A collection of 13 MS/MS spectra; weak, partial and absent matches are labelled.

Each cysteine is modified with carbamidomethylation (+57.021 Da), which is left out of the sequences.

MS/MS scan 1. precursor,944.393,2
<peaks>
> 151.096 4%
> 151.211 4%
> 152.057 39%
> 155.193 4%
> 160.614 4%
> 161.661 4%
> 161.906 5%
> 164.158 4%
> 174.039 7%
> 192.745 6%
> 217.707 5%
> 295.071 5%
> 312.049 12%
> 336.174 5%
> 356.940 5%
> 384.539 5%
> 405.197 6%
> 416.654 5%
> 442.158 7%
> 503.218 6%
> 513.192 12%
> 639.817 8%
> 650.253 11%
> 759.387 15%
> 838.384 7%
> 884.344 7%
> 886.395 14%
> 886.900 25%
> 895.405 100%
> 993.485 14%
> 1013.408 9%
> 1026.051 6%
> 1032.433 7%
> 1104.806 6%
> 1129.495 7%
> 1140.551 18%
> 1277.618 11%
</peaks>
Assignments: 405.197 y3 | 442.158 b4-H3PO4 | 513.192 b5-H3PO4 | 650.253 b6-H3PO4 | 759.387 y6 | 884.344 b8-H3PO4 | 895.405 precursor-H3PO4^2 | 993.485 y8 | 1140.551 y9 | 1277.618 y10
Top hit: (+42.01)-S(+79.97)ESNAHFSFPKEEEK (70%) / (+42.01)-SES(+79.97)NAHFSFPKEEEK (25%)
Positional isomers that this scan does not fully resolve.

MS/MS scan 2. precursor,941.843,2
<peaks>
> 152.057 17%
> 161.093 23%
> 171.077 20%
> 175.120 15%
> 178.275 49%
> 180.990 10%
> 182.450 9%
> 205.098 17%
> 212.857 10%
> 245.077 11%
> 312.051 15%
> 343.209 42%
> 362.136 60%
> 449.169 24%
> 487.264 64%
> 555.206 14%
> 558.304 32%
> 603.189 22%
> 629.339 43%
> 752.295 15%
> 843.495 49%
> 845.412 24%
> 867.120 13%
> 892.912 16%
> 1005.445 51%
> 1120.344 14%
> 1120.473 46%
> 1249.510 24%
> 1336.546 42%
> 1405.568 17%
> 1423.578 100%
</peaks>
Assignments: 175.120 y1 | 245.077 internal ED | 343.209 y3 | 362.136 b3-H3PO4 | 449.169 b4-H3PO4 | 487.264 y5 | 558.304 y6 | 629.339 y7 | 845.412 y9 | 1005.445 y10 | 1120.473 y11 | 1249.510 y12 | 1336.546 y13 | 1405.568 y14-H2O | 1423.578 y14
Top hit: S(+79.97)YESSEDCSEAAGSPAR (95%)
PTMs: phosphorylation on S1; Calculated mass: 1881.6724 Da; Bond coverage: 11 of 16; Order not shown by the fragments: S1-E3, S9-E10, G13-S14, P15-A16

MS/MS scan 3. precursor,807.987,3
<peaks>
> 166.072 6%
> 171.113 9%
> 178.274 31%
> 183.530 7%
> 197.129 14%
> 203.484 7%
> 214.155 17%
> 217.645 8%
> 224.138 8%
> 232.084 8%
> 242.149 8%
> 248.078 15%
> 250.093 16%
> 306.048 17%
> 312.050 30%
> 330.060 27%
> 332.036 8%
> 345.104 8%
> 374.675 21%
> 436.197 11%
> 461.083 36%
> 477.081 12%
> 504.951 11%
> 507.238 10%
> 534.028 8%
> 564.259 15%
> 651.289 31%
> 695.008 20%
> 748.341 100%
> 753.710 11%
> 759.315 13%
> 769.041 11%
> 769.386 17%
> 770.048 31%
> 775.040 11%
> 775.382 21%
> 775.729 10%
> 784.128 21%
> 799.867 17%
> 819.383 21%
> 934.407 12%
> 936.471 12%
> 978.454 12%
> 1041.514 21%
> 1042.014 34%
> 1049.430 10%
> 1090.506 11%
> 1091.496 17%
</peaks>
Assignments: nothing assigned
Top hit: no peptide assigned

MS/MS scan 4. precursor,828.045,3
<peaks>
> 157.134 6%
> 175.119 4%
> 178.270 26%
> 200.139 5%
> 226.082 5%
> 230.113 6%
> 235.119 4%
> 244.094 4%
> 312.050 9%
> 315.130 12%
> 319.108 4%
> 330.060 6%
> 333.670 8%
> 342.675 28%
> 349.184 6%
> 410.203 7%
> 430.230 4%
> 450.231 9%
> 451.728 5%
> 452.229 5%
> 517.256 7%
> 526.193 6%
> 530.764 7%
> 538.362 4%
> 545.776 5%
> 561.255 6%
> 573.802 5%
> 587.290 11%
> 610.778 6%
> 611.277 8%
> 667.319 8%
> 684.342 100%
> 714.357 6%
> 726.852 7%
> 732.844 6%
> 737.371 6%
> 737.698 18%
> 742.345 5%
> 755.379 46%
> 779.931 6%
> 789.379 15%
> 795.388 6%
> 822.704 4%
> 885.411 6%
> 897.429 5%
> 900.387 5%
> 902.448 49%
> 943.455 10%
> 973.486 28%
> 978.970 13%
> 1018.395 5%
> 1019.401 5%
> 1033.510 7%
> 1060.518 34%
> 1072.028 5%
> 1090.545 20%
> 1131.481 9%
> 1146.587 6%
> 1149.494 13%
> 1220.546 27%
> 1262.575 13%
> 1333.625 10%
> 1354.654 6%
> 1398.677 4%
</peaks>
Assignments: 175.119 y1 | 235.119 internal PH | 244.094 b3-H3PO4 | 315.130 b4-H3PO4 | 319.108 internal CSA | 333.670 y6-H2O^2 | 342.675 y6^2 | 349.184 y3 | 450.231 y4 | 451.728 y8^2 | 452.229 y8^2 13C | 526.193 b5 | 530.764 y10^2 | 587.290 y5 | 610.778 y11^2 | 611.277 y11^2 13C | 667.319 y12^2 | 684.342 y6 | 714.357 y21^3 | 737.371 y7-H2O | 755.379 y7 | 795.388 precursor-H3PO4^3 | 902.448 y8 | 943.455 y18^2 | 973.486 y9 | 978.970 y19^2 | 1018.395 b11-H2O | 1019.401 b11-H2O 13C | 1060.518 y10 | 1131.481 b12-H2O | 1149.494 b12 | 1220.546 y11 | 1262.575 b13 | 1333.625 y12
Top hit: SSS(+79.97)AIAGHGSTILCSAFAPHTSSR (60%) / SS(+79.97)SAIAGHGSTILCSAFAPHTSSR (30%) / S(+79.97)SSAIAGHGSTILCSAFAPHTSSR (10%)
Positional isomers that this scan does not fully resolve.

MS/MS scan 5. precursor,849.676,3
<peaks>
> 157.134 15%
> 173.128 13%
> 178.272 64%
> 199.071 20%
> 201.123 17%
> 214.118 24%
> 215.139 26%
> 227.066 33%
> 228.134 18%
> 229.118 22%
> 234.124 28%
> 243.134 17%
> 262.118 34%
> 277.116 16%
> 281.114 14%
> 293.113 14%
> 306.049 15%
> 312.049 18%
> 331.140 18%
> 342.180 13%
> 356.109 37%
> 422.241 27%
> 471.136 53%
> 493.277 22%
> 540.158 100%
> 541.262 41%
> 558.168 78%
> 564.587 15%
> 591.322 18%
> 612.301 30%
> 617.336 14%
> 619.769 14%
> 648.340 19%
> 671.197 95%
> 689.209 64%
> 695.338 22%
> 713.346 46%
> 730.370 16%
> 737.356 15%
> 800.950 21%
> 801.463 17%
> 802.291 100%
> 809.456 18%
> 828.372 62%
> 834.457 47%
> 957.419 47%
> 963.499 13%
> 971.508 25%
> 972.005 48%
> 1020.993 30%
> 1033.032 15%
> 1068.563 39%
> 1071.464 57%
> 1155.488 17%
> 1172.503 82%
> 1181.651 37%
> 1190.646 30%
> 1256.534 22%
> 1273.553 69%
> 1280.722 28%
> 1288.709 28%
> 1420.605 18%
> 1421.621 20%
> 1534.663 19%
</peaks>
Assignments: 227.066 b2-H3PO4 | 228.134 internal LN | 234.124 internal NF-CO | 262.118 internal NF | 356.109 b3-H3PO4 | 471.136 b4-H3PO4 | 541.262 y5 | 558.168 b5-H3PO4 | 612.301 y6 | 689.209 b6-H3PO4 | 695.338 y7-H2O | 713.346 y7 | 802.291 b7-H3PO4 | 828.372 y8 | 957.419 y9 | 1071.464 y10 | 1155.488 y11-NH3 | 1172.503 y11 | 1256.534 y12-NH3 | 1273.553 y12 | 1420.605 y13 | 1421.621 y13 13C | 1534.663 y14
Top hit: (+42.01)-S(+79.97)DEDSMLLNFTTNEDTAGSSYK (98%)
PTMs: acetylation on the N-terminus and phosphorylation on S1; Calculated mass: 2546.0044 Da; Bond coverage: 10 of 21; Order not shown by the fragments: S1-L8, G18-K22

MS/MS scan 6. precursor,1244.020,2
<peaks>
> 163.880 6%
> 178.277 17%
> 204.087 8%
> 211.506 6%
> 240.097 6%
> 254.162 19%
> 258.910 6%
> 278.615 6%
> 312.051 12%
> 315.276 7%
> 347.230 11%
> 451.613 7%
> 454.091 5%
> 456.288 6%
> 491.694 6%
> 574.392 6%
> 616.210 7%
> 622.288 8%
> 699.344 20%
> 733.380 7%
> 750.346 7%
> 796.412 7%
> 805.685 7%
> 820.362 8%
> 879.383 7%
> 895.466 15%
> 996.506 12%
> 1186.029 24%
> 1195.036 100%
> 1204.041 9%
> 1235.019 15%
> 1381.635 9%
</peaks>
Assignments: nothing assigned
Top hit: no reliable match

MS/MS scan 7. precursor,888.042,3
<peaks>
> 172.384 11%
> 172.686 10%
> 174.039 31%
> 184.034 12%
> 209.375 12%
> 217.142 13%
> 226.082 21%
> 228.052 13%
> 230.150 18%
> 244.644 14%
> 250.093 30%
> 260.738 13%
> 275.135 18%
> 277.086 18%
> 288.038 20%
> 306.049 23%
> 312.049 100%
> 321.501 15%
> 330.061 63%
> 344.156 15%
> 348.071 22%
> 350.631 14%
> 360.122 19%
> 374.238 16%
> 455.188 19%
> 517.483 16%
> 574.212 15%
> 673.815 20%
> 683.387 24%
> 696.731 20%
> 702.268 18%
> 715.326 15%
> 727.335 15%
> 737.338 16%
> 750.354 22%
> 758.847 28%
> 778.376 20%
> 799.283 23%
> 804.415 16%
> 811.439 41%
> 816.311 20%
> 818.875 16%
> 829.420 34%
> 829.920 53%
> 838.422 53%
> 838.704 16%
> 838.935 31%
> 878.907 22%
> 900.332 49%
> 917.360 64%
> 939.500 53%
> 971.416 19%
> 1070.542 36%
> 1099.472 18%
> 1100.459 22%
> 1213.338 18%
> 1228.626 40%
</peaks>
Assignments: nothing assigned
Top hit: no confident match

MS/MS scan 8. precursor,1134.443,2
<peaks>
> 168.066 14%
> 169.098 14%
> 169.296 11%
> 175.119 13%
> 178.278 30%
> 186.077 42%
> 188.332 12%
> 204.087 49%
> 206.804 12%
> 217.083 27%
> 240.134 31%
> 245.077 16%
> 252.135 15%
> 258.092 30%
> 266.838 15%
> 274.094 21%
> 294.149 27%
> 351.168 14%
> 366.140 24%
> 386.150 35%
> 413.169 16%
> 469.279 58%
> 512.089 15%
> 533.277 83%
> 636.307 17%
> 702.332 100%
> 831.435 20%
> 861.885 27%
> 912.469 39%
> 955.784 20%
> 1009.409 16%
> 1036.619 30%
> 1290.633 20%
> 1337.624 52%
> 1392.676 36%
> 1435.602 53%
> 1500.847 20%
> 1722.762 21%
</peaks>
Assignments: nothing assigned
Top hit: unidentified

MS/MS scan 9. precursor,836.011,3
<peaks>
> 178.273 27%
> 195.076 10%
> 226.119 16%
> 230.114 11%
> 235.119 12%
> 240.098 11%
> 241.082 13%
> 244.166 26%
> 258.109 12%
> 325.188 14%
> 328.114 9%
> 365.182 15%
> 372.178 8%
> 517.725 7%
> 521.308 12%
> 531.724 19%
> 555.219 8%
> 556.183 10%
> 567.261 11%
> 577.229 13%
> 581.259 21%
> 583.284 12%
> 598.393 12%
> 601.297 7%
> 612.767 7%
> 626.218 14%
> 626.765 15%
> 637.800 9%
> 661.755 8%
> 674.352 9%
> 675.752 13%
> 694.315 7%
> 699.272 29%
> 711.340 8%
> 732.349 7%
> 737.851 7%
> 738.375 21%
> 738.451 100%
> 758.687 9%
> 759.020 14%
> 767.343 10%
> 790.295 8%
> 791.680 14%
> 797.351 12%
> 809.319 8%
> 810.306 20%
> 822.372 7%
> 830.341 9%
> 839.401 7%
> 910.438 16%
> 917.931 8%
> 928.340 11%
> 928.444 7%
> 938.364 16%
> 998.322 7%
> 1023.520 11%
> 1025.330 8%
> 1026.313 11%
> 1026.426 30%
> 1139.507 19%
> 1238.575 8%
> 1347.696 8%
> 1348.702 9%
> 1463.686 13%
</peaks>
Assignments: nothing assigned
Top hit: none found

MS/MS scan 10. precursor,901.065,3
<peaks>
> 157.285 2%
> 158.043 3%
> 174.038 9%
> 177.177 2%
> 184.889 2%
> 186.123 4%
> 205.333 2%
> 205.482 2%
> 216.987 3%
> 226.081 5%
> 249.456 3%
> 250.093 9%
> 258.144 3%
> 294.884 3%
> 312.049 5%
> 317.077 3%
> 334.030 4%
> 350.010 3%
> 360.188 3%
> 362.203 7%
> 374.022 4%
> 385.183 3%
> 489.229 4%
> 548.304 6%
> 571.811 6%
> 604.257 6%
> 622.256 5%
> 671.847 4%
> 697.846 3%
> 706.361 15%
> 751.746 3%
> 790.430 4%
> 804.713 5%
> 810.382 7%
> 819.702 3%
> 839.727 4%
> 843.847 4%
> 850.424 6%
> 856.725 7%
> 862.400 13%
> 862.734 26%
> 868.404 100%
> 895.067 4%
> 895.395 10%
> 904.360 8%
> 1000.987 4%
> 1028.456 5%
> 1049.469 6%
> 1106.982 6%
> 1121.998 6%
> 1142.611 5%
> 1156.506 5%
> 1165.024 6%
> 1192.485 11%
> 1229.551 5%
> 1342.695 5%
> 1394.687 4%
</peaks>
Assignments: nothing assigned
Top hit: unassigned

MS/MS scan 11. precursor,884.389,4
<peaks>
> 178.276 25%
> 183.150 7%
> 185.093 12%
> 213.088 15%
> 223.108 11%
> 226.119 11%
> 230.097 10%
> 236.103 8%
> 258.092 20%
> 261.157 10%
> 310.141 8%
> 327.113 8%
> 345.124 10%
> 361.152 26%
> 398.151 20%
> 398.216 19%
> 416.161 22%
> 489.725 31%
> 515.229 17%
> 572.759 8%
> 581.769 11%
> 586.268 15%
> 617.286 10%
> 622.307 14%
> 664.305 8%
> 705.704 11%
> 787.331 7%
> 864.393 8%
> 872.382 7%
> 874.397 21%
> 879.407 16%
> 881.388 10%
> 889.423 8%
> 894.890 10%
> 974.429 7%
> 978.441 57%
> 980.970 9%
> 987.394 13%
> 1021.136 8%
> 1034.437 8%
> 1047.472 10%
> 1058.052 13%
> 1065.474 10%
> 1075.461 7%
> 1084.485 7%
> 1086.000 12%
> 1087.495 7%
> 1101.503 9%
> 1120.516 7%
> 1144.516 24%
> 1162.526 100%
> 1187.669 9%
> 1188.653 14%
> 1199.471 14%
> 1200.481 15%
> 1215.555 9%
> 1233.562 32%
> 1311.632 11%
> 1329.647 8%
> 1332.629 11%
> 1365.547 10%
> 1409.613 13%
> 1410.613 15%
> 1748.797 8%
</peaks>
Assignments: nothing assigned
Top hit: unassigned

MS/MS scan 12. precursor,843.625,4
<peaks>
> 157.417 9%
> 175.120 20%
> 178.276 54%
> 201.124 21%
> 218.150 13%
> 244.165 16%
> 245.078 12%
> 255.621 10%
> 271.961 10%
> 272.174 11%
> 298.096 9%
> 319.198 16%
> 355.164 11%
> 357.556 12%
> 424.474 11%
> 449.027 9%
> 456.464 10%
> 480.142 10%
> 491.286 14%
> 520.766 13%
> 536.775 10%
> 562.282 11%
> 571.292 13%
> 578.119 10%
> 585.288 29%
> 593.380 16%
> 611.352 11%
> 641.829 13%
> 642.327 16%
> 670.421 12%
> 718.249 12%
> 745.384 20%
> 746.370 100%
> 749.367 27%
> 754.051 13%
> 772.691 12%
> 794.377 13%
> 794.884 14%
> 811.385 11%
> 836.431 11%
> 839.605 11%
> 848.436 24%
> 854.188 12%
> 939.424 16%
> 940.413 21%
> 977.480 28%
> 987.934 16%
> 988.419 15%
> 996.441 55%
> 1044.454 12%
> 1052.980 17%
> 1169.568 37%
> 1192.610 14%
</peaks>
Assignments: nothing assigned
Top hit: not identified

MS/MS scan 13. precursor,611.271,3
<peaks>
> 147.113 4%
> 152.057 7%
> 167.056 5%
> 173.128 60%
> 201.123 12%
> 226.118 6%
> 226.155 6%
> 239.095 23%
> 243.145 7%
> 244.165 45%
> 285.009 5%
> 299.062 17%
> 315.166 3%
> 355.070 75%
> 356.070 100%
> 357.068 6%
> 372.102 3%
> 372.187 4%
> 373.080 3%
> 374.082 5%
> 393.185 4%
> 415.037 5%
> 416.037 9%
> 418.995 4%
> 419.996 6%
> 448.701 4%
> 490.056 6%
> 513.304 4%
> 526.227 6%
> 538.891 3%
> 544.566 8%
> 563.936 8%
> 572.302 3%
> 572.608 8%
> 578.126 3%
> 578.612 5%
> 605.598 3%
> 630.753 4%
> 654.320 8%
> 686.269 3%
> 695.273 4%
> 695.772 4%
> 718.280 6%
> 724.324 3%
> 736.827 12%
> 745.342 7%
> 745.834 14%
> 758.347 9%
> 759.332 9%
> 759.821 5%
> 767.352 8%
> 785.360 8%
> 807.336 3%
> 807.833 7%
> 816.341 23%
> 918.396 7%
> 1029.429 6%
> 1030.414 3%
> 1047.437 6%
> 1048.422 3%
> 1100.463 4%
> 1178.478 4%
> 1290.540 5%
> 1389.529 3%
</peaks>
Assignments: 147.113 y1 | 173.128 a2 | 201.123 b2 | 226.155 y2-H2O | 243.145 internal NK | 244.165 y2 | 315.166 b3 | 372.187 internal NKE | 393.185 y6^2 | 448.701 y7-H2O^2 | 526.227 y4 | 544.566 y13^3 | 572.302 b5 | 578.612 precursor-H3PO4^3 | 605.598 precursor-NH3^3 | 630.753 y10^2 | 654.320 y5 | 686.269 y11-H2O^2 | 695.273 y11^2 | 695.772 y11^2 13C | 745.834 b13-H3PO4^2 | 767.352 y6-H2O | 785.360 y6 | 807.336 y13-H2O^2 | 807.833 y13-NH3^2 | 816.341 y13^2 | 918.396 b8 | 1029.429 y8 | 1030.414 b9-NH3 | 1047.437 b9 | 1100.463 y9 | 1178.478 b10 | 1389.529 y11
Top hit: SINKECADEMKTT(+79.97)PK (85%) / SINKECADEMKT(+79.97)TPK (15%)
Positional isomers that this scan does not fully resolve.
PTMs: phosphorylation on T13; Calculated mass: 1830.7893 Da; Bond coverage: 12 of 14; Order not shown by the fragments: S1-I2, T12-T13

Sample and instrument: Organisms in this study: Saccharomyces cerevisiae and Homo sapiens. The mass spectrometer was Orbitrap Fusion Lumos.